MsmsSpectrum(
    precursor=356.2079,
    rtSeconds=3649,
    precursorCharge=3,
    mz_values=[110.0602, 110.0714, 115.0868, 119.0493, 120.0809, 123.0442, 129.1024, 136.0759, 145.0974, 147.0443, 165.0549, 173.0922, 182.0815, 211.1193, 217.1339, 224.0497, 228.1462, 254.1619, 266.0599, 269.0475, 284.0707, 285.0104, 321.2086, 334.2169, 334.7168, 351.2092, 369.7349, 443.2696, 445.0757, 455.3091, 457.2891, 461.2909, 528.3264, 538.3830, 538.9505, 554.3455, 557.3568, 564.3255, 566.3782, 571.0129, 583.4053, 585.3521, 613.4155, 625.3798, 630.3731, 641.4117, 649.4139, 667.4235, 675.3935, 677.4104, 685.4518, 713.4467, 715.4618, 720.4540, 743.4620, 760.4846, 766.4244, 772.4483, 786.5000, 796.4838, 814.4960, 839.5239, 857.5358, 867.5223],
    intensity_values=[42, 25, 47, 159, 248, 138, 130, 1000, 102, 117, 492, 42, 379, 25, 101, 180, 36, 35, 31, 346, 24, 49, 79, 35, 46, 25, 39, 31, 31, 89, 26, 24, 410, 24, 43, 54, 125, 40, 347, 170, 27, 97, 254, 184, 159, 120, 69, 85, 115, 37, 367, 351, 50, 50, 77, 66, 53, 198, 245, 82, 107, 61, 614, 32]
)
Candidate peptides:
#1 ATKARIPFY: confident
Mods: none
Calculated mass: 1065.5971 Da
Error: +4.5 ppm
Matched intensity: 32%
Protein's organism: Homo sapiens
Precursor neutral mass: 1065.602 Da
Order taken from the database: A1-T2, A4-R5
Fragment annotation:
y1	182.0815
y6	766.4244
b2	173.0922
b5	528.3264
b6	641.4117
b6^2	321.2086
b7^2	369.7349
b8^2	443.2696
b7-H2O	720.4540
b8-H2O	867.5223
a2	145.0974
a6	613.4155
internal-TKAR	457.2891
imm(F)	120.0809
imm(Y)	136.0759

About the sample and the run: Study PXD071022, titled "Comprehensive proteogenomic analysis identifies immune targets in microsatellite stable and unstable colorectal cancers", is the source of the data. The sample derives from Homo sapiens. Sample conditions: material: primary tumor tissue (colon); clinical group: colorectal adenocarcinoma; extract: HLA class I peptides (W6/32 immunoprecipitation). Protease: none. Acquired on Orbitrap Ascend.